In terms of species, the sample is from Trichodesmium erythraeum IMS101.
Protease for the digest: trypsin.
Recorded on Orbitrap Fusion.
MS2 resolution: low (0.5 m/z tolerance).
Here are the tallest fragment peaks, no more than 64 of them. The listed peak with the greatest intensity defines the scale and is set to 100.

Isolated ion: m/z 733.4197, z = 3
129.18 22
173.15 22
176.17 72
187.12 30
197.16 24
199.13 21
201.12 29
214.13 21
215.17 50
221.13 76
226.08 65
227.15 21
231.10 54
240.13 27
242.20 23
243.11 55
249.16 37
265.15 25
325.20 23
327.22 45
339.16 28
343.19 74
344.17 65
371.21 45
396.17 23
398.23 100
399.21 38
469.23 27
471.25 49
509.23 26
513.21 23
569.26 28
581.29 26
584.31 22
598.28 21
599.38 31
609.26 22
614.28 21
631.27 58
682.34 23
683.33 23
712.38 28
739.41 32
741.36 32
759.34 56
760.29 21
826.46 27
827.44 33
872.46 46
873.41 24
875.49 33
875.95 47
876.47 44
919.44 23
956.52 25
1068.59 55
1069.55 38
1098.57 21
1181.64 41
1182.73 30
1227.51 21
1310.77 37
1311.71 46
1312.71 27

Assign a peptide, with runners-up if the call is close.
FTLSPQTIEILENLQKPVK
Certainty: 99%
Other candidates: none found

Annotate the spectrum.
221.13: a2 | 231.10: b2-H2O | 249.16: b2 | 325.20: y3-H2O | 343.19: y3 | 471.25: y4 | 509.23: b9^2+ or y13^3+ | 581.29: y5-H2O | 584.31: y15^3+ | 599.38: y5 | 712.38: y6 | 826.46: y7 | 827.44: y14^2+ | 875.95: y15^2+ | 919.44: y16^2+ or b16-H2O^2+ | 1068.59: y9 | 1069.55: y9 13C | 1181.64: y10 | 1182.73: y10 13C | 1310.77: y11

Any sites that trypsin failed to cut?
Zero.

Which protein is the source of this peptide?
Uncharacterized protein (Tery_2807, Q110U1), residues 111 to 129.

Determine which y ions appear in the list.
y3, y4, y5, y6, y7, y9, y10, y11, y14 and y15.